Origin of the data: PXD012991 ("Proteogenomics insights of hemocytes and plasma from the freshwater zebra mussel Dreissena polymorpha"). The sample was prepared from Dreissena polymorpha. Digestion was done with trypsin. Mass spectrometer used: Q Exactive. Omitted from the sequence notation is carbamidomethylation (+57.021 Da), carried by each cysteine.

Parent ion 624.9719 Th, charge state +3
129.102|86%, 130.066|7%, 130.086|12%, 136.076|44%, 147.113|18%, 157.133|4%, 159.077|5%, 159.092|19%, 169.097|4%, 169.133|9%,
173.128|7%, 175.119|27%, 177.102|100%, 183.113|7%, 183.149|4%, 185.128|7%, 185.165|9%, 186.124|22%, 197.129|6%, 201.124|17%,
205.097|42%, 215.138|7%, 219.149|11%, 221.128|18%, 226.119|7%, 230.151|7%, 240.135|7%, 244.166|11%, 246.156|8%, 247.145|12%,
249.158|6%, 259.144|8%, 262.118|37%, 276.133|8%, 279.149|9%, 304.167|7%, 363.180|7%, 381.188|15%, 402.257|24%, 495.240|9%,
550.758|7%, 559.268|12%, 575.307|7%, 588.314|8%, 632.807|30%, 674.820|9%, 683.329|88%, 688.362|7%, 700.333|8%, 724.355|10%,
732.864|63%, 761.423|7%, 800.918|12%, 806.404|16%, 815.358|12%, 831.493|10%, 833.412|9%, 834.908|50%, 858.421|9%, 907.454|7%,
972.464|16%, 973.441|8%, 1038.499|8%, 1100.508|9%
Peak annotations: y1 +R at 175.119, y2 +A at 246.156, y3 +R at 402.257, y4²⁺ +D at 259.144, y9²⁺ at 495.240, y10²⁺ +Q at 559.268, y11²⁺ +F at 632.807, y12²⁺ +T at 683.329, y13²⁺ +V at 732.864, y14²⁺ +F at 806.404, y15²⁺ +G at 834.908, b2 +GF at 205.097, b3 +G at 262.118, y6-NH3 at 700.333, y10-NH3 at 1100.508, y10-NH3²⁺ at 550.758, y12-NH3²⁺ at 674.820, y13-NH3²⁺ at 724.355, a2 at 177.102, SA internal at 159.077, VT-CO internal at 173.128, VT-H2O internal at 183.113, VT internal at 201.124, FV-CO internal at 219.149, FV internal at 247.145, FQ internal at 276.133, GFV internal at 304.167
Call: GFGFVTFQNSAEADRAR (very strong)
Mods: none
Elemental formula: C82H121N25O26
Share of listed intensity explained: 58%
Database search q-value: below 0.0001
Source protein: RRM domain-containing protein (DPMN_181883, A0A9D4DEH4)
Position in protein: 153-169
Residues whose order the peaks leave open: G1-F2, N9-A13